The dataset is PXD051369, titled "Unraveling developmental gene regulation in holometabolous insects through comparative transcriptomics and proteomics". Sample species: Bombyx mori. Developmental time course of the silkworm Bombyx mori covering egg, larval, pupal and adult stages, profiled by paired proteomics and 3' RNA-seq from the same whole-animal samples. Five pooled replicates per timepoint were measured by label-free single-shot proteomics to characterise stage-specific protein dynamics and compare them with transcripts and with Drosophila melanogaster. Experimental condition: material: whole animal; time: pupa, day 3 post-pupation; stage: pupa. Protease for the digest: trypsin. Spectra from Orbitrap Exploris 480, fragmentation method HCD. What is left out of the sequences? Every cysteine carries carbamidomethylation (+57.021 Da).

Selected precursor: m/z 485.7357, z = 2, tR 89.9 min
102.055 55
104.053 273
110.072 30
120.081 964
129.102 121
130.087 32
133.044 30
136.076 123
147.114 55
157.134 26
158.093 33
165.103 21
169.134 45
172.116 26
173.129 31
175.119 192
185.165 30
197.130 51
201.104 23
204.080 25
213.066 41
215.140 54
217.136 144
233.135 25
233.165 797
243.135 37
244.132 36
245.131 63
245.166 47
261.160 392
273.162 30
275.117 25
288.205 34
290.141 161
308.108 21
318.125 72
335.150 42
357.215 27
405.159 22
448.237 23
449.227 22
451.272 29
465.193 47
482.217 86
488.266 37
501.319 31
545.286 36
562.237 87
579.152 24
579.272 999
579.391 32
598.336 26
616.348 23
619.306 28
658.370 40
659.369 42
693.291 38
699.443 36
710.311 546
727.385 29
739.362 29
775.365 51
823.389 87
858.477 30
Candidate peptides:
#1 FLMPFCR, confident
Modifications: only the fixed ones
Error: +0.4 ppm
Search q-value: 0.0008
Source protein: Zinc finger protein on ecdysone puffs (A0A8R2APL5)
Protein positions: 387-393
Protein's organism: Bombyx mori
Measured neutral mass: 969.457 Da
Order not fixed by the main ion series: none
Fragment assignments:
imm(M) 104.053
imm(F) 120.081
imm(C(cam)) 133.044
y1-NH3 158.093
y1 175.119
internal LM-CO 217.136
a2 233.165
internal LM 245.131
b2 261.160
y4^2 290.141
internal FC 308.108
y2-NH3 318.125
y2 335.150
internal PFC 405.159
y3-NH3 465.193
y3 482.217
y4 579.272
y5-NH3 693.291
y5 710.311
y6 823.389